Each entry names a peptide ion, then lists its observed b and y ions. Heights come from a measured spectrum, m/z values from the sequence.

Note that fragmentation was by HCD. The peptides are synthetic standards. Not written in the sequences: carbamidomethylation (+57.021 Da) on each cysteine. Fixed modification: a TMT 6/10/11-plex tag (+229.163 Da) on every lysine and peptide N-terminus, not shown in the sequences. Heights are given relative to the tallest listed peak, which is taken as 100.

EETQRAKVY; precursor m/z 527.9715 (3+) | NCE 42
[182.081]=25 y1
[281.150]=15 y2
[359.213]=62 b1
[437.235]=32 b5++
[488.255]=100 b2
[547.830]=39 y7++
[589.303]=80 b3
[612.351]=38 y8++
[638.407]=52 y3
[709.445]=72 y4
[717.362]=37 b4
[944.500]=42 b6

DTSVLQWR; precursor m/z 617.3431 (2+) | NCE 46
[175.119]=60 y1
[345.197]=29 b1
[361.198]=13 y2
[445.248]=3 y7++
[446.245]=22 b2
[489.257]=16 y3
[533.277]=100 b3
[602.341]=10 y4
[632.345]=67 b4
[701.409]=5 y5
[745.429]=19 b5
[788.441]=7 y6
[873.488]=6 b6
[889.489]=23 y7

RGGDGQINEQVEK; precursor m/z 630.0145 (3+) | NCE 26
[308.174]=67 b4++
[376.276]=16 y1
[400.714]=6 b6++
[457.256]=21 b7++
[505.318]=48 y2
[514.278]=24 b8++
[578.799]=62 b9++
[604.387]=43 y3
[615.341]=16 b4
[642.828]=100 b10++
[692.363]=61 b11++
[732.445]=24 y4
[756.884]=20 b12++
[800.421]=5 b6
[861.488]=14 y5
[913.505]=5 b7
[975.531]=14 y6
[1156.591]=5 b9
[1273.695]=30 y9

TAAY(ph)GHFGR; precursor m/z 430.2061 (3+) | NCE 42
[175.119]=65 y1
[232.140]=48 y2
[258.638]=21 y4++
[287.148]=9 y5++
[331.218]=43 b1
[379.209]=100 y3
[402.255]=99 b2
[473.292]=78 b3
[516.268]=20 y4
[573.289]=34 y5
[716.322]=19 b4
[773.343]=9 b5
[816.319]=9 y6
[887.356]=8 y7

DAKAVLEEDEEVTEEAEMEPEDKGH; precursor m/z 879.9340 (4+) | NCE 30
[156.077]=27 y1
[213.098]=5 y2
[285.682]=4 y3++
[343.195]=5 y4++
[345.197]=10 b1
[387.250]=2 b3++
[416.234]=2 b2
[422.768]=4 b4++
[456.243]=46 y6++
[472.302]=16 b5++
[520.764]=2 y7++
[528.845]=13 b6++
[570.356]=18 y3
[586.284]=3 y8++
[593.366]=20 b7++
[657.887]=15 b8++
[685.383]=9 y4
[715.401]=43 b9++
[779.922]=45 b10++
[814.426]=5 y5
[844.443]=100 b11++
[893.977]=48 b12++
[911.478]=59 y6
[944.501]=17 b13++
[1009.023]=16 b14++
[1040.521]=10 y7
[1073.544]=18 b15++
[1109.062]=9 b16++
[1171.562]=9 y8
[1173.584]=10 b17++
[1300.604]=3 y9
[1371.641]=4 y10
[1372.618]=3 y22++

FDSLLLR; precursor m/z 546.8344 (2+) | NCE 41
[175.119]=100 y1
[288.203]=9 y2
[377.239]=10 b1
[401.287]=5 y3
[492.266]=46 b2
[514.371]=5 y4
[579.298]=78 b3
[601.403]=73 y5
[692.382]=95 b4
[716.430]=14 y6
[805.466]=41 b5

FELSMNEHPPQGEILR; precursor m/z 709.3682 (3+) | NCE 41
[175.119]=49 y1
[288.203]=9 y2
[377.239]=25 b1
[401.287]=14 y3
[406.735]=29 y7++
[455.261]=25 y8++
[506.281]=57 b2
[530.330]=5 y4
[587.351]=29 y5
[609.295]=5 b8++
[619.365]=45 b3
[706.397]=70 b4
[715.410]=31 y6
[812.462]=78 y7
[837.438]=34 b5
[909.515]=100 y8
[951.481]=53 b6
[1046.574]=6 y9
[1080.523]=38 b7
[1217.582]=4 b8

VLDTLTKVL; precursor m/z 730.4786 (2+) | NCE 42
[231.170]=26 y2
[329.239]=82 b1
[442.323]=32 b2
[557.350]=100 b3
[588.428]=24 y3
[615.397]=28 b7++
[658.397]=43 b4
[664.931]=9 b8++
[689.476]=26 y4
[771.481]=29 b5
[802.560]=10 y5
[872.529]=17 b6
[903.608]=21 y6
[1018.635]=13 y7
[1131.719]=14 y8